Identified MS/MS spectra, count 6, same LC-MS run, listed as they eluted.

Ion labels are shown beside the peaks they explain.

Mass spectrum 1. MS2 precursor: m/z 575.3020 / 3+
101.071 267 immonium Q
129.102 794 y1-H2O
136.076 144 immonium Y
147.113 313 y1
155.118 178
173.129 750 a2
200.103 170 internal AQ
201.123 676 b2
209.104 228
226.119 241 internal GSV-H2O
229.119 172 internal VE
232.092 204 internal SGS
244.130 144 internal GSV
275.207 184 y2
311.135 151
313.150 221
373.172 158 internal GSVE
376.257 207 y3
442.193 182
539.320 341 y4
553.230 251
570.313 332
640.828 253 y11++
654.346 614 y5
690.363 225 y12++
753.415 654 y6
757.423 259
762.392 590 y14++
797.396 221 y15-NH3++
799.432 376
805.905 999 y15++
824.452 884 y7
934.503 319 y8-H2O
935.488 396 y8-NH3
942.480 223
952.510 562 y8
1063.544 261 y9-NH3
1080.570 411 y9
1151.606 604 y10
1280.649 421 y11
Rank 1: LSGSVEAQQAVDYTKK
Confidence: 99%
Molecular formula: C74H122N20O27 | Mass error: +3.1 ppm | Cleavages seen: 14 of 15 | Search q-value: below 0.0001 | Protein's organism: Cellulophaga lytica | Observed mass: 1722.884 Da

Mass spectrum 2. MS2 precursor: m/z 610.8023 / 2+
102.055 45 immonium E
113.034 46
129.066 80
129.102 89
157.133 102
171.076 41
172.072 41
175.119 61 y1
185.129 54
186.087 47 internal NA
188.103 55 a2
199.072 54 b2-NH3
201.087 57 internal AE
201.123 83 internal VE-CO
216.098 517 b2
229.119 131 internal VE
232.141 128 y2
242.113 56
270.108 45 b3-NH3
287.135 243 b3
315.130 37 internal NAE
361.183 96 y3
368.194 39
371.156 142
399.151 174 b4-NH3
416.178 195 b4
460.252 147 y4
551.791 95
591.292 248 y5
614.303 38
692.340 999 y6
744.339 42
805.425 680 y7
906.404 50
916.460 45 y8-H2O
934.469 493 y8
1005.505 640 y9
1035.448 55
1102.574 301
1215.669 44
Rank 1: TNAEITMVEGR
Confidence: 99%
Molecular formula: C49H85N15O19S | Mass error: +2.8 ppm | Cleavages seen: 9 of 10 | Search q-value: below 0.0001 | Protein's organism: Cellulophaga lytica | Observed mass: 1219.590 Da

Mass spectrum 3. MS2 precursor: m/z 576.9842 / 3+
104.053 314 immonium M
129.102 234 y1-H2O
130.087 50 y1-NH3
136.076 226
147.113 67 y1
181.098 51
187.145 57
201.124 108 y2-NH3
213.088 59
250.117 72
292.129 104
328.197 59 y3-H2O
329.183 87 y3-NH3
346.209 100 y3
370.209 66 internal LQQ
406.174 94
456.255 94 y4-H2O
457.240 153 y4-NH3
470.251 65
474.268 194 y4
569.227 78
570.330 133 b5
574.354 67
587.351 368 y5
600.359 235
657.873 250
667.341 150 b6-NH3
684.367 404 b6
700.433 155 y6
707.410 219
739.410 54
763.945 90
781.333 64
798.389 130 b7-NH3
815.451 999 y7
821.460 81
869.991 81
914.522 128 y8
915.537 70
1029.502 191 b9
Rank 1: KLNVDNMVDLLQQAK
Confidence: 99%
Molecular formula: C74H129N21O24S | Mass error: +3.9 ppm | Cleavages seen: 9 of 14 | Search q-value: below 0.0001 | Protein's organism: Cellulophaga lytica | Observed mass: 1727.931 Da

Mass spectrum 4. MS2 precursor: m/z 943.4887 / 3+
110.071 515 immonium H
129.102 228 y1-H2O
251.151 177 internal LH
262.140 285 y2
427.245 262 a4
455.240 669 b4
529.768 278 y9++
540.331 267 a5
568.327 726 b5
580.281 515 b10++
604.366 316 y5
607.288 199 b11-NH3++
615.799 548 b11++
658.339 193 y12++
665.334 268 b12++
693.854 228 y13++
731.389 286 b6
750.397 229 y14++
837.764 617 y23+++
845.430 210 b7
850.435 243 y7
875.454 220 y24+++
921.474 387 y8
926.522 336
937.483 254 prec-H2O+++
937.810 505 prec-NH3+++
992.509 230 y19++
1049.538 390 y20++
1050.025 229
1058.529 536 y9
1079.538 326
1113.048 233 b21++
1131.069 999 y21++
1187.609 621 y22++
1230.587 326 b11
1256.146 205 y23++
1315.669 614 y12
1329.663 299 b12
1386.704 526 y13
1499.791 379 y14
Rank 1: GFLHLYNGQEAVLAGSLHAMDLTKDK
Confidence: 99%
Molecular formula: C126H198N34O38S | Mass error: +4.1 ppm | Cleavages seen: 16 of 25 | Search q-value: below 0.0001 | Protein's organism: Cellulophaga lytica | Observed mass: 2827.444 Da

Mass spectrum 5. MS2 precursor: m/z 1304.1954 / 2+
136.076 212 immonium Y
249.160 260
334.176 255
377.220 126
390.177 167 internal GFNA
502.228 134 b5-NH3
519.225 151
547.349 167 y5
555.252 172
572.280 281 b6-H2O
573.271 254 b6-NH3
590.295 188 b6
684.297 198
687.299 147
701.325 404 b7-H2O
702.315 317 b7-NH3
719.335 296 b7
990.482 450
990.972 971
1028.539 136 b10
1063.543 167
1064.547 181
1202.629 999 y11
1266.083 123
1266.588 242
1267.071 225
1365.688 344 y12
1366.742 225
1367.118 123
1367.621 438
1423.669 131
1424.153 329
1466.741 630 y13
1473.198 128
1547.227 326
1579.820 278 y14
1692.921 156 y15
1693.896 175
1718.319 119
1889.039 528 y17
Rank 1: TVGFNAEPVLITYPDNTEVSSIIK
Confidence: 90%
Molecular formula: C118H187N27O39 | Mass error: +10.8 ppm | Cleavages seen: 8 of 23 | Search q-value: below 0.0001 | Protein's organism: Cellulophaga lytica | Observed mass: 2606.376 Da

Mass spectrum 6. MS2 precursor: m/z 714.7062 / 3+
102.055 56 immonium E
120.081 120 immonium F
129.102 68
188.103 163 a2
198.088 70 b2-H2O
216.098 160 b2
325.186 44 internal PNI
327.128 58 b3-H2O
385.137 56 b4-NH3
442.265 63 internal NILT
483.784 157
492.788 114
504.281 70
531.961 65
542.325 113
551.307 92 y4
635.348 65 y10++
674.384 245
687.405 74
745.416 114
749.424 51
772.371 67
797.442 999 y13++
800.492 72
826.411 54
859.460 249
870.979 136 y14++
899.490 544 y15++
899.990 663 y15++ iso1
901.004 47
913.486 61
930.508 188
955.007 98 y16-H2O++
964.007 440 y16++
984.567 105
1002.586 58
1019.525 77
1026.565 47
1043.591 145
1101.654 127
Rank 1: NTEGFPNILTIIYDRYGR
Confidence: 90%
Molecular formula: C97H148N26O29 | Mass error: +2.9 ppm | Cleavages seen: 6 of 17 | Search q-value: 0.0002 | Protein's organism: Cellulophaga lytica | Observed mass: 2141.097 Da

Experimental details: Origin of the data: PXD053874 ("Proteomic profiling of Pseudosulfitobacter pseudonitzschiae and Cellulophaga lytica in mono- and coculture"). Species in the dataset: Cellulophaga lytica and Pseudosulfitobacter pseudonitzschiae. Peptides were produced with trypsin as the protease. Tandem mass spectra were obtained on Orbitrap Exploris 480 by means of HCD fragmentation.